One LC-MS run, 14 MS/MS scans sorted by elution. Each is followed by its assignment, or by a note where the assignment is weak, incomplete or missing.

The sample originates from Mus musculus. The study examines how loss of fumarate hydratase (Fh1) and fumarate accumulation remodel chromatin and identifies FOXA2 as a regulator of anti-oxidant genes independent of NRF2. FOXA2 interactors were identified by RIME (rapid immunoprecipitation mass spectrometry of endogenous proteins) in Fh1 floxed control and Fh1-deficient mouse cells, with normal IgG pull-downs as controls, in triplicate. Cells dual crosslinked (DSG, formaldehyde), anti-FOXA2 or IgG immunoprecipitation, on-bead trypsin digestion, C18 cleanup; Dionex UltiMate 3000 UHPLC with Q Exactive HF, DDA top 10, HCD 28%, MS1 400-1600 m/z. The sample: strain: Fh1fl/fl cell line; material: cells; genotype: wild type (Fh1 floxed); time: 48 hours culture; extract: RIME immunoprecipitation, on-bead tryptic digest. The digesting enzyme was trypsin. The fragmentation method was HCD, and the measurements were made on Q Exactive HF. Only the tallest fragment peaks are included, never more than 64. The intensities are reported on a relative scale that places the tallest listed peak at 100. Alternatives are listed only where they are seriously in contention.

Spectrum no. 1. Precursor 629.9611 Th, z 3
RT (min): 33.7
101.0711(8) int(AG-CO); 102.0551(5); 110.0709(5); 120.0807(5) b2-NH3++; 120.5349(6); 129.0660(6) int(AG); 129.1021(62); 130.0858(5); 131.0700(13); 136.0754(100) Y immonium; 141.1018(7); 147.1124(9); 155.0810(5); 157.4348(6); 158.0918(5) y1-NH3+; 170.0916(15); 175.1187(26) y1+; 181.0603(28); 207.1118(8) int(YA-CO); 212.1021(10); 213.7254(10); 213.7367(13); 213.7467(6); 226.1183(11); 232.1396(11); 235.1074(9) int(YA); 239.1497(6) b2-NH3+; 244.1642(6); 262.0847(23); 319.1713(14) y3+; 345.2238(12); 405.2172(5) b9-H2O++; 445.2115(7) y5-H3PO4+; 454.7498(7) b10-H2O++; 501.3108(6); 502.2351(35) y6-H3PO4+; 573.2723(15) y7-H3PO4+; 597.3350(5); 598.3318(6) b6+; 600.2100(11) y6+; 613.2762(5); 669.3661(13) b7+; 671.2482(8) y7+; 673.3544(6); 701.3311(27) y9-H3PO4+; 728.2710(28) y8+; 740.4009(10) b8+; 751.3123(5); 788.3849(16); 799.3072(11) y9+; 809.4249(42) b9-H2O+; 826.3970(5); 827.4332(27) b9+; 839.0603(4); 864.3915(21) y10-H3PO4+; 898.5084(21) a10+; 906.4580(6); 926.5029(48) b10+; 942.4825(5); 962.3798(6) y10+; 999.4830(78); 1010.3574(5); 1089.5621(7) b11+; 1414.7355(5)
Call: VRPASSAASVYAGAGGS[Phospho]GSR - 90%; alternatively VRPASSAASVYAGAGGSGS[Phospho]R - 5%
The fragments leave the site open.
Modifications: phosphorylation on S17; Taxon: Mus musculus

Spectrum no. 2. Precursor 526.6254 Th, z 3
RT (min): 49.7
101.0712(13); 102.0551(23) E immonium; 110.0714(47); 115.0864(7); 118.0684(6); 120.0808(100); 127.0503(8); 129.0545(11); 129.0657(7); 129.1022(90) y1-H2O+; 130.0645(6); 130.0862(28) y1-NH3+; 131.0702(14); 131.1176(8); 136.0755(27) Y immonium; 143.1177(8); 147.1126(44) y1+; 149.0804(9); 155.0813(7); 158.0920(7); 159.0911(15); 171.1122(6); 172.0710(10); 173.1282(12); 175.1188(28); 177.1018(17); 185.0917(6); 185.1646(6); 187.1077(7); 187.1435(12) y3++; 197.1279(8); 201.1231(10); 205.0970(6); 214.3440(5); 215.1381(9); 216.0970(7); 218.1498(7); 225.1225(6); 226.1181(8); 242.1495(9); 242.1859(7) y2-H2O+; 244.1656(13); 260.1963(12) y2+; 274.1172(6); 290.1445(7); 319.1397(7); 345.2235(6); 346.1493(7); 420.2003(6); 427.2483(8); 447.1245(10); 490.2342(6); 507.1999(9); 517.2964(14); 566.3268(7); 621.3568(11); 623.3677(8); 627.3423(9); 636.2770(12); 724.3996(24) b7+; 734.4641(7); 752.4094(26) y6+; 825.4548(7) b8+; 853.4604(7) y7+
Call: KPGLDGRTYSELLK picked at isotope +1 - 65%; alternatively something else - 35%

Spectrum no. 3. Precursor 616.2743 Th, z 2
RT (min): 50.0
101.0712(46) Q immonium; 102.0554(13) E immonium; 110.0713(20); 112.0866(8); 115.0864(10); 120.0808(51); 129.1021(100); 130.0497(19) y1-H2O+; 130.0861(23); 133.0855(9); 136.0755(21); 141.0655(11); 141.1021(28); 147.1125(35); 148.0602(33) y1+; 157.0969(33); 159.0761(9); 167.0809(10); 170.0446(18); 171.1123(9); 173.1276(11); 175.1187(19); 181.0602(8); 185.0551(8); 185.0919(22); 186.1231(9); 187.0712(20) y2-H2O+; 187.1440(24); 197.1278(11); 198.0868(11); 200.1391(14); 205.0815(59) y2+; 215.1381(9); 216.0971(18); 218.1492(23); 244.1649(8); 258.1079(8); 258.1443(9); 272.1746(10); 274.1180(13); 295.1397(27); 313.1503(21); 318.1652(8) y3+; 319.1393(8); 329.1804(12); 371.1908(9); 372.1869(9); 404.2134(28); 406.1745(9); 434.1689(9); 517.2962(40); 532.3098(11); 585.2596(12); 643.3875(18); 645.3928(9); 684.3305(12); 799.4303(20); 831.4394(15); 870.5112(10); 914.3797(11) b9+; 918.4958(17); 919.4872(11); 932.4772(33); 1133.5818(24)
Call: DDPSQSANVLGE - 65%; alternatively something else - 35%

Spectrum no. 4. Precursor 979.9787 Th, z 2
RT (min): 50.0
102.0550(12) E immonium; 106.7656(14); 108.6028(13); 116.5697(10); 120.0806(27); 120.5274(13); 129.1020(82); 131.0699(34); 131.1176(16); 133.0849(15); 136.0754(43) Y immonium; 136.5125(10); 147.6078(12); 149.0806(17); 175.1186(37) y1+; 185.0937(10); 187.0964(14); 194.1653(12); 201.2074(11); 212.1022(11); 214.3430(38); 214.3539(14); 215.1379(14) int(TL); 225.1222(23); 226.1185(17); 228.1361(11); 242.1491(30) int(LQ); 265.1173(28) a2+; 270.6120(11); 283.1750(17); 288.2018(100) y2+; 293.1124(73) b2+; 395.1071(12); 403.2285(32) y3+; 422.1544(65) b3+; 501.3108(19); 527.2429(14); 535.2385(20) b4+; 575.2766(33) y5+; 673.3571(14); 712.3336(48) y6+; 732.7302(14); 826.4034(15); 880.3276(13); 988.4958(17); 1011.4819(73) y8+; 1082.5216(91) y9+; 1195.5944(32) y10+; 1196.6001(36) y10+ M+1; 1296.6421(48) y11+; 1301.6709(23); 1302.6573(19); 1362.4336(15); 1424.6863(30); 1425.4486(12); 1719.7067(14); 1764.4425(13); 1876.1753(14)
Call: YEELQTLAGK[Glutaryl]HGDDLR - 90%
Modifications: glutarylation on K10; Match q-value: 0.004; Taxon: Mus musculus

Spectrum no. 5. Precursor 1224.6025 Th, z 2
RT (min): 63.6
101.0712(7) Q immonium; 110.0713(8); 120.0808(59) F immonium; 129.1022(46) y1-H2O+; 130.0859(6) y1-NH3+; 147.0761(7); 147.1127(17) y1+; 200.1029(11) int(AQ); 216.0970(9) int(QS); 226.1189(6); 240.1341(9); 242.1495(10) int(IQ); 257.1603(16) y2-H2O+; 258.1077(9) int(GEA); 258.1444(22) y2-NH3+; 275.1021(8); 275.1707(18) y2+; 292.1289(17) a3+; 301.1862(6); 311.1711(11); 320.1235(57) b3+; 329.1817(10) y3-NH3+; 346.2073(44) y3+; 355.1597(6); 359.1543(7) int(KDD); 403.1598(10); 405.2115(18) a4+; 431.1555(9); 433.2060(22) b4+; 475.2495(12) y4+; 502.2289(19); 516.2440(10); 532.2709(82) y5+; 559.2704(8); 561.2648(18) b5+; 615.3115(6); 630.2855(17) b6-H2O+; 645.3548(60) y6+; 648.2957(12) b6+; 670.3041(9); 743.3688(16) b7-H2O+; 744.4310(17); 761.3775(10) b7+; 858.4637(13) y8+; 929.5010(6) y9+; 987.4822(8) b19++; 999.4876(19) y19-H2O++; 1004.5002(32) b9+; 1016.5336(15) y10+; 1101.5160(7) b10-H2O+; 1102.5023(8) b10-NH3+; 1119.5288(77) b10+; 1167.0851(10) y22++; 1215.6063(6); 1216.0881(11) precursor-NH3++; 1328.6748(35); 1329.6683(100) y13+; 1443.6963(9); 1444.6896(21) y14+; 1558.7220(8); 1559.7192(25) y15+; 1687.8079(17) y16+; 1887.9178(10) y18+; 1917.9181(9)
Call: N[Deamidated]GFIQSLKDDPSQ[Deamidated]SANVLGEAQK - 98%
Modifications: deamidation on N1 and deamidation on Q13; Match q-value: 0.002; Taxon: Staphylococcus aureus

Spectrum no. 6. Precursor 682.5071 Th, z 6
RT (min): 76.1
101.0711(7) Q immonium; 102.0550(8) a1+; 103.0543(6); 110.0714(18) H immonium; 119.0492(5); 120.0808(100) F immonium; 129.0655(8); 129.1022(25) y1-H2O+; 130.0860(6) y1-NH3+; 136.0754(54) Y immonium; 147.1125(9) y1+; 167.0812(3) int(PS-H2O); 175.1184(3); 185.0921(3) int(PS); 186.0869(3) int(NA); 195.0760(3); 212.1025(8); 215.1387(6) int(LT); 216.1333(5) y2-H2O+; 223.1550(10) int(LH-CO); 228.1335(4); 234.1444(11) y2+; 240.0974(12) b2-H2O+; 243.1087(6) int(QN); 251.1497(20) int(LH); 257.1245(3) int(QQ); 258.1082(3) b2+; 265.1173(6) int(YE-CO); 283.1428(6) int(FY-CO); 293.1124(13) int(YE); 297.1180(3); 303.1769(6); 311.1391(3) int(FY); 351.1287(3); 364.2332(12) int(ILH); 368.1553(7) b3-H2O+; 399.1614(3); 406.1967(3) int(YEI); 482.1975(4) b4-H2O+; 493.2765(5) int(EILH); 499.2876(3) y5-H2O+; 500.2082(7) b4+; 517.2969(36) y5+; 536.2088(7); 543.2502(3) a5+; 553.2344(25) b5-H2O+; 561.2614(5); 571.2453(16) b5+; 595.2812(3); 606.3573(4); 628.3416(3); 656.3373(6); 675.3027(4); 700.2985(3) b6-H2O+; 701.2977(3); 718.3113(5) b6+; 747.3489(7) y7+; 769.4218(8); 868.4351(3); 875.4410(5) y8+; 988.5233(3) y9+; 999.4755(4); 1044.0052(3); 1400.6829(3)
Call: EQQNAFYEILHLPN[Deamidated]LTEEQRN[Deamidated]GFIQSLKDDPSVSK - 30%; alternatively EQQNAFYEILHLPN[Deamidated]LTEEQRNGFIQSLKDDPSVSK picked at isotope +1 - 20%; alternatively EQQNAFYEILHLPNLTEEQ[Deamidated]RN[Deamidated]GFIQSLKDDPSVSK - 10%; alternatively EQQNAFYEILHLPNLTEEQRN[Deamidated]GFIQ[Deamidated]SLKDDPSVSK - 10%; alternatively something else - 30%

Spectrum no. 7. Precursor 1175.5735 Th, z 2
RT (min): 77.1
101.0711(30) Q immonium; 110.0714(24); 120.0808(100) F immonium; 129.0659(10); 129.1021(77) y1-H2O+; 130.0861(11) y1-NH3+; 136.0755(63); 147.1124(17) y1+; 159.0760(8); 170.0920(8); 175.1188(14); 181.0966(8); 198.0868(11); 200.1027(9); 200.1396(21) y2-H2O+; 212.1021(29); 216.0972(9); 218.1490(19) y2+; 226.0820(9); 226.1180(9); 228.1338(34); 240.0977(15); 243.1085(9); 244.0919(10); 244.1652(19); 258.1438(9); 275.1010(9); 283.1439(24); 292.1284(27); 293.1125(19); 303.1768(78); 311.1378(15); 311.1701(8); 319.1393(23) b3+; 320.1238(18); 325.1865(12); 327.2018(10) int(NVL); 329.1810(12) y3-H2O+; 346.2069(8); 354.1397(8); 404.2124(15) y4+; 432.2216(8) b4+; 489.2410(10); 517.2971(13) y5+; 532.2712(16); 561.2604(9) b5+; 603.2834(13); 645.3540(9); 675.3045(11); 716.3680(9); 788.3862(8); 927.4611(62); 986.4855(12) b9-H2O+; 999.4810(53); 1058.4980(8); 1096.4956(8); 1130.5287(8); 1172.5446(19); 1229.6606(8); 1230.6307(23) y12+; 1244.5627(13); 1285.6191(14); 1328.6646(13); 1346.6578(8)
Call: NGFIQ[Deamidated]SLKDDPSQSTNVLGEAK picked at isotope +1 - 75%; alternatively NGFIQ[Deamidated]SLKDDPSQSTN[Deamidated]VLGEAK - 5%; alternatively something else - 20%

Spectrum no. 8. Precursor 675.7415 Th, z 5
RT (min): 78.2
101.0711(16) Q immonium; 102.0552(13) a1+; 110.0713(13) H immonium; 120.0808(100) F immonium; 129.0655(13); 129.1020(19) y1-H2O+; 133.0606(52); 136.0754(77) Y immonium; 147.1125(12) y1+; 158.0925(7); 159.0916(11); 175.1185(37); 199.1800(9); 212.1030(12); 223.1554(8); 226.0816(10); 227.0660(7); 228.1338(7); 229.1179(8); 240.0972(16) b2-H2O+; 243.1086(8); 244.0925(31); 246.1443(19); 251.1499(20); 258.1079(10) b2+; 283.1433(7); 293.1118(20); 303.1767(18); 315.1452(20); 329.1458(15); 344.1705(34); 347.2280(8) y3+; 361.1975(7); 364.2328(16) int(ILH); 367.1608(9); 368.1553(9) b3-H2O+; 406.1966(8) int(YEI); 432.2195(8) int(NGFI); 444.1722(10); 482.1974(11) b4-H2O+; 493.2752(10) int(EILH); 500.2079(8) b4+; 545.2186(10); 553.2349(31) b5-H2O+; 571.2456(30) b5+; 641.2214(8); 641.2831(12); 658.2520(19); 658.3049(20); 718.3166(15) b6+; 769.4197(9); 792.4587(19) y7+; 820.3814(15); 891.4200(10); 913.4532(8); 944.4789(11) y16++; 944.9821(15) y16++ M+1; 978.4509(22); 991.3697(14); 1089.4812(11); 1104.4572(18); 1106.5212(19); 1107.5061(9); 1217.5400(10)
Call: EQQNAFYEILHLPN[Deamidated]LNEEQRNGFIQSLK picked at isotope +1 - 45%; alternatively EQQNAFYEILHLPN[Deamidated]LNEEQRN[Deamidated]GFIQSLK - 10%; alternatively EQQNAFYEILHLPNLN[Deamidated]EEQRN[Deamidated]GFIQSLK - 10%; alternatively EQQNAFYEILHLPNLNEEQ[Deamidated]RNGFIQSLK picked at isotope +1 - 10%; alternatively something else - 25%

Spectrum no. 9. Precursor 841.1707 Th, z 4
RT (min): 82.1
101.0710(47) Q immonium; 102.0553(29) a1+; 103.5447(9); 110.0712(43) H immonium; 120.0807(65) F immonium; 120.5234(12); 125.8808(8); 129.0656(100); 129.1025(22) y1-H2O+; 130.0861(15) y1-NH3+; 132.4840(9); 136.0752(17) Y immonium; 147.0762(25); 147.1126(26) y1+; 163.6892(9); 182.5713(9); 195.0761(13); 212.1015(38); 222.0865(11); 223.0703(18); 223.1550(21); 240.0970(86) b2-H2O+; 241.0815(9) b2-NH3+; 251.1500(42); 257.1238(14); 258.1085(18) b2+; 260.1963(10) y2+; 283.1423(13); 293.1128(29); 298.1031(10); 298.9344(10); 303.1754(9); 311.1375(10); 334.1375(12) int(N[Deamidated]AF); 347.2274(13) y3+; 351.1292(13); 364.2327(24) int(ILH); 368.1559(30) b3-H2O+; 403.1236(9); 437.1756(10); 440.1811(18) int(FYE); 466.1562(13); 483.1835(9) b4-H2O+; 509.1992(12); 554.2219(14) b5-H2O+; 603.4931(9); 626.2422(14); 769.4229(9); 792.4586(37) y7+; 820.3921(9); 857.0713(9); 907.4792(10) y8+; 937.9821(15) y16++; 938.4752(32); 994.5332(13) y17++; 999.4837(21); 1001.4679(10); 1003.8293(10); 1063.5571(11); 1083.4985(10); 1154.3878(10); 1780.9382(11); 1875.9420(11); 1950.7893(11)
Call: EQQN[Deamidated]AFYEILHLPNLTEEQRN[Deamidated]GFIQSLK - 60%; alternatively EQQNAFYEILHLPN[Deamidated]LTEEQRN[Deamidated]GFIQSLK - 15%; alternatively something else - 25%
The fragments leave the site open.

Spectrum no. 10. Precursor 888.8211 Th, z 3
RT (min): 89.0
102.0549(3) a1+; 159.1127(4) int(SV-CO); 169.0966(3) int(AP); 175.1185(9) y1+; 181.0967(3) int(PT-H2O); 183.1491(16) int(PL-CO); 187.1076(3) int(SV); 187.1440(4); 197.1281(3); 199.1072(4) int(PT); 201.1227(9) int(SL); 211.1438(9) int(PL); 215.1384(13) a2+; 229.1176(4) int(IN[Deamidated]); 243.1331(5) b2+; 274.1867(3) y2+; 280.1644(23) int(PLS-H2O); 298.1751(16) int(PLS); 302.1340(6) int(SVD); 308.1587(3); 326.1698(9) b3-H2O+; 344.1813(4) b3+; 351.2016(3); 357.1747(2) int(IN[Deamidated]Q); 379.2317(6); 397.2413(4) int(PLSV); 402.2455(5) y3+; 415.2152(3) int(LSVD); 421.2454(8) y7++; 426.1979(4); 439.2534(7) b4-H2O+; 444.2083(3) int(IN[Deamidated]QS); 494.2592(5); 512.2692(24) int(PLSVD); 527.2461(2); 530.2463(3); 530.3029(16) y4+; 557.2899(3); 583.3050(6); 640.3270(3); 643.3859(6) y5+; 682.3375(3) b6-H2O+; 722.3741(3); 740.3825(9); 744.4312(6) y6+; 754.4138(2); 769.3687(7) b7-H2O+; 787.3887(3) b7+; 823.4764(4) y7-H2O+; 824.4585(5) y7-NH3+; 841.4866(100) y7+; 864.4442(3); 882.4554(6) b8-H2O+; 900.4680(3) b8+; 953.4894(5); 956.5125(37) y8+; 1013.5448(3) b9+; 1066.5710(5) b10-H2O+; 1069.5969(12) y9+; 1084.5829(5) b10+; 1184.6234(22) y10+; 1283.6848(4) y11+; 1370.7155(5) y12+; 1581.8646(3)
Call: EITIN[Deamidated]QSLLAPLSVDIDPTIQQVR - 65%; alternatively EITINQ[Deamidated]SLLAPLSVDIDPTIQQVR - 30%
The fragments leave the site open.
Taxon: Mus musculus

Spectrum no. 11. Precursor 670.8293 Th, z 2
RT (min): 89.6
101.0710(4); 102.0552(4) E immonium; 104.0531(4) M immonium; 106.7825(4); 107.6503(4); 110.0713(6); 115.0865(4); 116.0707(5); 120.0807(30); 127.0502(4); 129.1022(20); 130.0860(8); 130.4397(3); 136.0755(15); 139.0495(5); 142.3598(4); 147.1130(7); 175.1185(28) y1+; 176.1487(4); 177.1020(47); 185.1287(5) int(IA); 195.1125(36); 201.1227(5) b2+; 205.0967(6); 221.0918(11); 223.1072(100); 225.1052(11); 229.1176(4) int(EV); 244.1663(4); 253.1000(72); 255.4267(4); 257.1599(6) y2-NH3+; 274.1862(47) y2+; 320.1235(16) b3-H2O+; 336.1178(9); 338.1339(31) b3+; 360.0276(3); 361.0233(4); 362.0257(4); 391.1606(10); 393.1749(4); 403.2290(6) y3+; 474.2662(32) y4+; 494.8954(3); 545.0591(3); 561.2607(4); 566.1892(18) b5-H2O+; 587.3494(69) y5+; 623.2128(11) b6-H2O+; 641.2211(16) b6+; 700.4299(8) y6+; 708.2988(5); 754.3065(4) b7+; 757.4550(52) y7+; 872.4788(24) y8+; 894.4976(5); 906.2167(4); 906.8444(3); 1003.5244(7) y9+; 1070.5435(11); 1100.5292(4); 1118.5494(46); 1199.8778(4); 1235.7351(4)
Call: SLDMDGIIAEVR and a sodium ion in place of a proton (+21.982 Da), position not fixed by the fragments - 90%
Taxon: Mus musculus

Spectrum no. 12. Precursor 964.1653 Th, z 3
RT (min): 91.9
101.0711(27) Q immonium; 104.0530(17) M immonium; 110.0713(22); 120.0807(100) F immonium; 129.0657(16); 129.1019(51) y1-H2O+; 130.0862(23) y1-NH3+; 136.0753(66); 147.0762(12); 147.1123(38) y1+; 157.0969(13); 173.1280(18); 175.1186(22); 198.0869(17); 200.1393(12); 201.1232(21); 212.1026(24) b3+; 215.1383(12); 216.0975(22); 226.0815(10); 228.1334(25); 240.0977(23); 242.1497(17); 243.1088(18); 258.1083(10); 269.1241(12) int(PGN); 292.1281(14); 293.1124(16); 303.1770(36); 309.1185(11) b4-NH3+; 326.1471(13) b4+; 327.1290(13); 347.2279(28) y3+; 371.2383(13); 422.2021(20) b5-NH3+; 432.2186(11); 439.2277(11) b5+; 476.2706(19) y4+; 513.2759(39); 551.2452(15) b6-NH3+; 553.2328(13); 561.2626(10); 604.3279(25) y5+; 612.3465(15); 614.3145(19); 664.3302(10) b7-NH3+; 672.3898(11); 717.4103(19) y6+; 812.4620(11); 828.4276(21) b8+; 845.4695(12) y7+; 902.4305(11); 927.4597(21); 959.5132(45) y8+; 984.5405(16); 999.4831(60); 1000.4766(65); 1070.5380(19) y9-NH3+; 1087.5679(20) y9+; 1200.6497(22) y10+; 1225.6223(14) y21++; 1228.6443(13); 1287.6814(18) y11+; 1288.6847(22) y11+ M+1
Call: GPGNLELFSLQSLNMSLQNQLQESLK picked at isotope +2 - 75%; alternatively GPGNLELFSLQSLN[Deamidated]MSLQNQLQESLK picked at isotope +1 - 20%
A deamidated peptide is hard to tell from a heavier isotope of the unmodified one.
Taxon: Mus musculus

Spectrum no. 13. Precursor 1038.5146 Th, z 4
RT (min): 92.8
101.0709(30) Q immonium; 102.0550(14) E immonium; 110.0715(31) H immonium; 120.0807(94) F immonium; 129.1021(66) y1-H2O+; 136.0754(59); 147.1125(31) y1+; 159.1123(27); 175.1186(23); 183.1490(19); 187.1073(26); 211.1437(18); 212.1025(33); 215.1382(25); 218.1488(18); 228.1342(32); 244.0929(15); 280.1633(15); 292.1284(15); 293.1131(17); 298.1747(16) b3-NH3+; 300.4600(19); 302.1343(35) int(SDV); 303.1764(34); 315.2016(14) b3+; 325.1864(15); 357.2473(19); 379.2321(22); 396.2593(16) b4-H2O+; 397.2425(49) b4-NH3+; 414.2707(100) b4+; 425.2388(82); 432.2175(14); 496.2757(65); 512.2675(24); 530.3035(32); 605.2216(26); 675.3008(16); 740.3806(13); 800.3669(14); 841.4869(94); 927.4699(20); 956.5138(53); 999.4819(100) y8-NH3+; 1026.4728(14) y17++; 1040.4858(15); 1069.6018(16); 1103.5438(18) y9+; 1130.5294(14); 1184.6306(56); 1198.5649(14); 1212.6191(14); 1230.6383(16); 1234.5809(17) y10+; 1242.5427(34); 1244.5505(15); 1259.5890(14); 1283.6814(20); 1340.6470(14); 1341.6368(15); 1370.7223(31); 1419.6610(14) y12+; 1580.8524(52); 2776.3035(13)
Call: KSVVPPSSSVNEELSDVLQTLQDEFGQMSFDHQQLTK picked at isotope +3 - 30%; alternatively KSVVPPSSSVN[Deamidated]EELSDVLQTLQDEFGQMSFDHQQLTK picked at isotope +2 - 30%; alternatively something else - 40%
A deamidated peptide is hard to tell from a heavier isotope of the unmodified one.

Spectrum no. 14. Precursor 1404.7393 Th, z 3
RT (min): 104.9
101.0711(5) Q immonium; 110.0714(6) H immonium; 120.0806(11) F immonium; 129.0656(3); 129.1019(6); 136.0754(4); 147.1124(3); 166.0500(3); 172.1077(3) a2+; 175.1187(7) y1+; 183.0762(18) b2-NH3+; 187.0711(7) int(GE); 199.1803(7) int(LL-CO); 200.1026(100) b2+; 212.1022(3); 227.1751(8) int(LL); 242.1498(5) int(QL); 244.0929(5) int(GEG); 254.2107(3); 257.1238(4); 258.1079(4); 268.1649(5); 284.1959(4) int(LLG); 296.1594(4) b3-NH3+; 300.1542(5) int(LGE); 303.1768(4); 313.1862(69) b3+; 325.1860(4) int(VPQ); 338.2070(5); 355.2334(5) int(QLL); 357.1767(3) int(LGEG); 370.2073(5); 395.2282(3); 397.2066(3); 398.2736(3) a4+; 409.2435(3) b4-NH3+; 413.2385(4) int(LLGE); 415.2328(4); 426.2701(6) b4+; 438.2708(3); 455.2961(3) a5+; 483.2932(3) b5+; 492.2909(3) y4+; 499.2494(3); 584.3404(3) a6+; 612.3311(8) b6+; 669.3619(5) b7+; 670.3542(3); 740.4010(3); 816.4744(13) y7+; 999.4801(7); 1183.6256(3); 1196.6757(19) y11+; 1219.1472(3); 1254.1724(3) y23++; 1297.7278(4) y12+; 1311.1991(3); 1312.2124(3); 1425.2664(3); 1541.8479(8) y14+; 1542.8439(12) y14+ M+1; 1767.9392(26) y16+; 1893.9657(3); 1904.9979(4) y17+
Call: AQLLGEGFTDESLDLLAASLFLHPEPFTPPSVPQVGFLR picked at isotope +3 - 90%
Modifications: none; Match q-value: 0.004; Taxon: Mus musculus